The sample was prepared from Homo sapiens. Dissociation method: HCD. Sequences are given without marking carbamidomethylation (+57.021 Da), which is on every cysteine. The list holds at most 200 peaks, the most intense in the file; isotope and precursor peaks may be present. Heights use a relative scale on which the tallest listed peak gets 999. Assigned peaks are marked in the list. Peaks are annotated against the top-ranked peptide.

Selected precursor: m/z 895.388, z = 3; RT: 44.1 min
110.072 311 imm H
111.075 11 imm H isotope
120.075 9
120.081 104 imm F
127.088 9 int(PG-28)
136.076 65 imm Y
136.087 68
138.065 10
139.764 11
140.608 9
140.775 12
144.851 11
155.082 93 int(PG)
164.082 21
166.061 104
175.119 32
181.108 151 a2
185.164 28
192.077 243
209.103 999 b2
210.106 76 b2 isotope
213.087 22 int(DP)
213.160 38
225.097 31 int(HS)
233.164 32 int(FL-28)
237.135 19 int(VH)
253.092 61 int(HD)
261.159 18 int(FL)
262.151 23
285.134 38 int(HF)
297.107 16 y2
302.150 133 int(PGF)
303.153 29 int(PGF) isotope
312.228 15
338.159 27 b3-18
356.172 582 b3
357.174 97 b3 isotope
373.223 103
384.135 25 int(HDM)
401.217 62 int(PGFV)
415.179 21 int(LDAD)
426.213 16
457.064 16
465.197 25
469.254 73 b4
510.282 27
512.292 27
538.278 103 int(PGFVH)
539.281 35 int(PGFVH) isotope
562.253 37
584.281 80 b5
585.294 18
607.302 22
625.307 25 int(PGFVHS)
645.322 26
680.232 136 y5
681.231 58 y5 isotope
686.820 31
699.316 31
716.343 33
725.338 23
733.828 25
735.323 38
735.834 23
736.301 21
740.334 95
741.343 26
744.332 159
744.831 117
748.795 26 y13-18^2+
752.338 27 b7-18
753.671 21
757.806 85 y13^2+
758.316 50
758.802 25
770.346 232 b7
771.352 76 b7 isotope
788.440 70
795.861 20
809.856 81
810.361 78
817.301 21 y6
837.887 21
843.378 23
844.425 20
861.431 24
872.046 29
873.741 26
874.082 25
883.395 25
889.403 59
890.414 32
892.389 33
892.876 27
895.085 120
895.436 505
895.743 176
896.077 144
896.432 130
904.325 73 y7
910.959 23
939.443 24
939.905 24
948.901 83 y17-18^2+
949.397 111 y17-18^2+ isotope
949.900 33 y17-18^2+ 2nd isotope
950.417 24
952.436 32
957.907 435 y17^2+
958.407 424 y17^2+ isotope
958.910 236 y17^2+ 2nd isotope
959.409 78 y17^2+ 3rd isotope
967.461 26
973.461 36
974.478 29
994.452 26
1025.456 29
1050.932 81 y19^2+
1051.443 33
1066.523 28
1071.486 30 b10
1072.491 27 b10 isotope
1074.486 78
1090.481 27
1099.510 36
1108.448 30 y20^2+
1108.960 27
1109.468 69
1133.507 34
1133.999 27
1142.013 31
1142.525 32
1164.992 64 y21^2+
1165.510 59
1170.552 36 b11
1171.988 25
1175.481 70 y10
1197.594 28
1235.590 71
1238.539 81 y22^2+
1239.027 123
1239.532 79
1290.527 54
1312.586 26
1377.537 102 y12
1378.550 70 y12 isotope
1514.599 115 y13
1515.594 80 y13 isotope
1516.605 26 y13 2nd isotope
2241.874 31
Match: AHFLDADPGFVHSDGTISHHDMYD
Probability: 0.99
Chemical formula: C118H162N32O39S
Matched intensity: 58%
Bonds covered: 13 of 23
From protein: Platelet-activating factor acetylhydrolase IB subunit alpha1 (PAFAH1B3, Q15102)
Residues: 169-192
Organism: Homo sapiens
Observed mass: 2683.142 Da
Order not fixed by the main ion series: A1-H2, A6-D7, P8-F10, S13-D14, G15-I17, H20-M22, Y23-D24